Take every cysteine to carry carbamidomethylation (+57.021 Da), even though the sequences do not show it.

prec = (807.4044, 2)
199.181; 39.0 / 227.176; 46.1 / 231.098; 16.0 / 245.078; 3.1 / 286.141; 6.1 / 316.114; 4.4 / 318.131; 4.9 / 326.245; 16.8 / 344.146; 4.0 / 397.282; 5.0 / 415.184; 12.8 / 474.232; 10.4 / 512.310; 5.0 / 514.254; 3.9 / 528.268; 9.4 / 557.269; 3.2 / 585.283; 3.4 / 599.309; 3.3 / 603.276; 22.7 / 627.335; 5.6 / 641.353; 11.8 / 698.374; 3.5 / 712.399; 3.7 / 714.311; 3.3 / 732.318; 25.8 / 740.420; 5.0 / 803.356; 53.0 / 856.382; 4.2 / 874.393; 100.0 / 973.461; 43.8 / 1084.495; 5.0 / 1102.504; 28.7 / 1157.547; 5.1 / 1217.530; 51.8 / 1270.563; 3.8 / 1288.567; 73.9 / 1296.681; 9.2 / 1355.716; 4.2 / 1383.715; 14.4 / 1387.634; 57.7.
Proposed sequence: LIVADEVAAEERSPD
Posterior probability: 99%
Could also be: -
Elemental formula: C68H112N18O27
Bond coverage: 12 of 14
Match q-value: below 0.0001
Protein match: DNA-directed RNA polymerase subunit alpha (rpoA, A0A0D8FWV2)
Location: 232-246
Neutral mass: 1612.794 Da
Stretches of unproven order: P14-D15
Marked peaks:
199.181; 39.0 "a(2)" / 227.176; 46.1 "b(2)" / 231.098; 16.0 "y(2)" / 245.078; 3.1 "internal-DE" / 286.141; 6.1 "internal-VAD" / 316.114; 4.4 "internal-ADE" / 318.131; 4.9 "y(3)" / 326.245; 16.8 "b(3)" / 344.146; 4.0 "internal-DEV" / 397.282; 5.0 "b(4)" / 415.184; 12.8 "internal-VADE" / 474.232; 10.4 "y(4)" / 512.310; 5.0 "b(5)" / 514.254; 3.9 "?" / 528.268; 9.4 "?" / 557.269; 3.2 "?" / 585.283; 3.4 "?" / 599.309; 3.3 "?" / 603.276; 22.7 "y(5)" / 627.335; 5.6 "?" / 641.353; 11.8 "b(6)" / 698.374; 3.5 "?" / 712.399; 3.7 "?" / 714.311; 3.3 "y(6)-H2O" / 732.318; 25.8 "y(6)" / 740.420; 5.0 "b(7)" / 803.356; 53.0 "y(7)" / 856.382; 4.2 "y(8)-H2O" / 874.393; 100.0 "y(8)" / 973.461; 43.8 "y(9)" / 1084.495; 5.0 "y(10)-H2O" / 1102.504; 28.7 "y(10)" / 1157.547; 5.1 "?" / 1217.530; 51.8 "y(11)" / 1270.563; 3.8 "y(12)-H2O" / 1288.567; 73.9 "y(12)" / 1296.681; 9.2 "b(12)" / 1355.716; 4.2 "a(13)" / 1383.715; 14.4 "b(13)" / 1387.634; 57.7 "y(13)".

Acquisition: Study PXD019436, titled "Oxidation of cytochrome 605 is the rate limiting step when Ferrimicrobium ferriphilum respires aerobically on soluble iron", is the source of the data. The sample comes from Ferrimicrobium acidiphilum DSM 19497. Sample conditions: strain: DSM 19497; material: cells. The peptides result from digestion with trypsin. Spectra were acquired by HCD fragmentation; the instrument was Orbitrap Fusion.